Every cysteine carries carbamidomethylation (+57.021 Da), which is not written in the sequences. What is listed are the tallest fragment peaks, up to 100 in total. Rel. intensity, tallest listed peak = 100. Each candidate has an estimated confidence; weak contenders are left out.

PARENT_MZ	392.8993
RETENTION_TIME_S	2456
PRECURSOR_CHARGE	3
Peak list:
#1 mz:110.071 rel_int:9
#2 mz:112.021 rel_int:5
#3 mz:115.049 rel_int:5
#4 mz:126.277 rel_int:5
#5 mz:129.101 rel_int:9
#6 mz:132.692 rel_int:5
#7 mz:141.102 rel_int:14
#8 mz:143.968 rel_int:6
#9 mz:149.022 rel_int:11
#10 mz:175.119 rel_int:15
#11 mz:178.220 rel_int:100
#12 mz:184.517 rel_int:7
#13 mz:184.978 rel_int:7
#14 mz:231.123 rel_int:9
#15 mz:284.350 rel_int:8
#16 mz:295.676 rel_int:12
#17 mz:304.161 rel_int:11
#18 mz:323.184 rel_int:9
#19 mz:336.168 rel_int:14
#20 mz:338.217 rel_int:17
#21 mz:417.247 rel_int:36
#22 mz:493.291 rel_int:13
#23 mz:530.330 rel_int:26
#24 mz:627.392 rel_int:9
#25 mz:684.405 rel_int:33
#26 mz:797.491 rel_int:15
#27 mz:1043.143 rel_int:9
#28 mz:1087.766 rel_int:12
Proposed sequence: K(+114.04)HIGPLLER (0.99)
PTMs: a diglycine remnant of ubiquitin on K1; Chemical formula: C52H89N17O14; Theoretical neutral mass: 1175.6775 Da; Precursor error: -1.2 ppm; Matched intensity: 39%; Source protein: Dynein axonemal assembly factor 5 (DNAAF5, Q86Y56); Protein's organism: Homo sapiens; Measured neutral mass: 1175.676 Da; Residues the ladder does not order: K1-H2
What each peak is:
mz,ion
175.119,y1
304.161,y2
417.247,y3
530.330,y4
627.392,y5
684.405,y6
797.491,y7
493.291,b3
110.071,Imm-H

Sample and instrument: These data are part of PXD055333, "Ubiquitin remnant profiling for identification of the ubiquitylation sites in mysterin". The material is from Homo sapiens. Protease used: trypsin. Fragmentation: HCD; instrument: Orbitrap Fusion Lumos.